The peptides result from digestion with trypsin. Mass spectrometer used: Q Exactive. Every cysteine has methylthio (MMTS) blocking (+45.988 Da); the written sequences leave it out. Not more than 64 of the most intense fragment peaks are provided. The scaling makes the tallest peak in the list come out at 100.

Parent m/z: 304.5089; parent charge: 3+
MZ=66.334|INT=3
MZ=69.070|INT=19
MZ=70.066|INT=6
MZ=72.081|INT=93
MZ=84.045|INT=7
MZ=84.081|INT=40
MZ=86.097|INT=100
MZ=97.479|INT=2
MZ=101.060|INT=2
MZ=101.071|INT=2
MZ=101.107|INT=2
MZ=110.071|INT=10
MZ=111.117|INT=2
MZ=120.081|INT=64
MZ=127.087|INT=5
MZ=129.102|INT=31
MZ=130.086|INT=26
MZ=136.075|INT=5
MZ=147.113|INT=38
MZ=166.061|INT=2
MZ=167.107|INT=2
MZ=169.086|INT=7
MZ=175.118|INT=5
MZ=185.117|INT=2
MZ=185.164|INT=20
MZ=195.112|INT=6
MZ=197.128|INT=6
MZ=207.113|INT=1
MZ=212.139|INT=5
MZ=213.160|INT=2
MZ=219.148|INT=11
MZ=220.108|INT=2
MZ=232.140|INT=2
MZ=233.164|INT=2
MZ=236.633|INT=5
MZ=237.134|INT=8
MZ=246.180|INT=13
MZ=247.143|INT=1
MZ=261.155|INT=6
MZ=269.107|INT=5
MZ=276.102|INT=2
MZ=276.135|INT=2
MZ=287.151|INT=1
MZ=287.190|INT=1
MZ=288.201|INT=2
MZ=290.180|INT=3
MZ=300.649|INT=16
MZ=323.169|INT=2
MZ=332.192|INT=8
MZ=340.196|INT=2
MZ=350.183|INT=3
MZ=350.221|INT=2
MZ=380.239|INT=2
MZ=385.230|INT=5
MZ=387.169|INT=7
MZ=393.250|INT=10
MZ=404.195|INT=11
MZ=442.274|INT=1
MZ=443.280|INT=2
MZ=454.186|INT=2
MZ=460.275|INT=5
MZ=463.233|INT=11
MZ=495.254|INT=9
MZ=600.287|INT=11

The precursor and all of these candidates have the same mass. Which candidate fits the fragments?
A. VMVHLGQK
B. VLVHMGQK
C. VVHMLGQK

Choice B (VLVHMGQK). b and y ions matched to peaks: 2 for A, 7 for B and 2 for C.

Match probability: 0.99
Fragment assignments: 147.113 = y1, 332.192 = y3, 463.233 = y4, 600.287 = y5, 300.649 = y5 2+, 350.183 = y6 2+, 213.160 = b2, 129.102 = y1-H2O, 130.086 = y1-NH3, 185.164 = a2, 237.134 = int VH, 269.107 = int HM, 454.186 = int HMGQ, 72.081 = immonium V, 84.045 = immonium Q-NH3, 84.081 = immonium K-NH3, 86.097 = immonium L/I, 101.071 = immonium Q, 101.107 = immonium K, 110.071 = immonium H